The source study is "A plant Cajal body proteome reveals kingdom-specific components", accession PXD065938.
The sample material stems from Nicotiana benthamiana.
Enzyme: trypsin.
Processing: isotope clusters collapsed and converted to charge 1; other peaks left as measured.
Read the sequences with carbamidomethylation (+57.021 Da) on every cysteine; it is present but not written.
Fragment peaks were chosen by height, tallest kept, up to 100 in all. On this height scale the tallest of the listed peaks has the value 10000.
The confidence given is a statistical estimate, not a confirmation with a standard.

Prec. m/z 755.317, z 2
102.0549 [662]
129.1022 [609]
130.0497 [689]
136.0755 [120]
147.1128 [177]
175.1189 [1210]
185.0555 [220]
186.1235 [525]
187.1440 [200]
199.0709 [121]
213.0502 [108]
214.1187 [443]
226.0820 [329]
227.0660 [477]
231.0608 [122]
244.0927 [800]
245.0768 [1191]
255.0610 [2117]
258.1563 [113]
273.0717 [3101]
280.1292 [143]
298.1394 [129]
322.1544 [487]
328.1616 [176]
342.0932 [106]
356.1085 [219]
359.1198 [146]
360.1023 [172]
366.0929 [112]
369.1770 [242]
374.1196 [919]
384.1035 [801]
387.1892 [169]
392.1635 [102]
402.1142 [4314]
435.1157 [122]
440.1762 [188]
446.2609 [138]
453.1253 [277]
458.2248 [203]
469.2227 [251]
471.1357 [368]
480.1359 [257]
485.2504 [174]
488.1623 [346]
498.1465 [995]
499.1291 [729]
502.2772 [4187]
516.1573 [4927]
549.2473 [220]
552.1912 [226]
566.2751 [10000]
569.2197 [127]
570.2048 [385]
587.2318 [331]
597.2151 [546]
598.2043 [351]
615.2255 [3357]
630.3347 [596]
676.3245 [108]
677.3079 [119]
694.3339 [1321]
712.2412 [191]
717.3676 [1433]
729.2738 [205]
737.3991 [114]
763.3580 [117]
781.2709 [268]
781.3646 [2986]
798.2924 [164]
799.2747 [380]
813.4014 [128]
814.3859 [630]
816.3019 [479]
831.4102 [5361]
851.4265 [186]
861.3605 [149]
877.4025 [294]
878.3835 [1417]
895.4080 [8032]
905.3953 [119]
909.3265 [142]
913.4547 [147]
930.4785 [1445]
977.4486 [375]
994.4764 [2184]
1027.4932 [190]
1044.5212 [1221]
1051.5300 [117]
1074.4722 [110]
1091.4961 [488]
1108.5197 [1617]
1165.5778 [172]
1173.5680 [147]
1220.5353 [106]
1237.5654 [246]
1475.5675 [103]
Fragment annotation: y1 +R = 175.1189, y2 +M[+15.9949] = 322.1544, y3 +F = 469.2227, y4 +P = 566.2751, y5 +Q = 694.3339, y6 +S = 781.3646, y7 +N = 895.4080, y8 +V = 994.4764, y9 +N = 1108.5197, y10 +E = 1237.5654, b2 +[+42.0106]-DD = 273.0717, b3 +E = 402.1142, b4 +N = 516.1573, b5 +V = 615.2255, b6 +N = 729.2738, b7 +S = 816.3019, y2-CH4SO = 258.1563, y4-CH4SO = 502.2772, y4-NH3 = 549.2473, y5-CH4SO = 630.3347, y5-NH3 = 677.3079, y6-CH4SO = 717.3676, y6-H2O = 763.3580, y7-CH4SO = 831.4102, y7-H2O = 877.4025, y7-NH3 = 878.3835, y8-CH4SO = 930.4785, y8-NH3 = 977.4486, y9-CH4SO = 1044.5212, y9-NH3 = 1091.4961, y10-CH4SO = 1173.5680, y10-NH3 = 1220.5353, b2-H2O = 255.0610, b3-H2O = 384.1035, b4-H2O = 498.1465, b4-NH3 = 499.1291, b5-H2O = 597.2151, b5-NH3 = 598.2043, b6-NH3 = 712.2412, b7-H2O = 798.2924, b7-NH3 = 799.2747, a1 = 130.0497, a2 = 245.0768, a3 = 374.1196, a4 = 488.1623, a5 = 587.2318, internal NV-CO = 186.1235, internal NV = 214.1187, internal EN-H2O = 226.0820, internal EN = 244.0927, internal NVN = 328.1616, internal DEN = 359.1198, internal PFM[+15.9949] = 392.1635, immonium E = 102.0549
Best candidate: [+42.0106]-DDENVNSQPFM[+15.9949]R 45%
Measured neutral mass: 1508.619 Da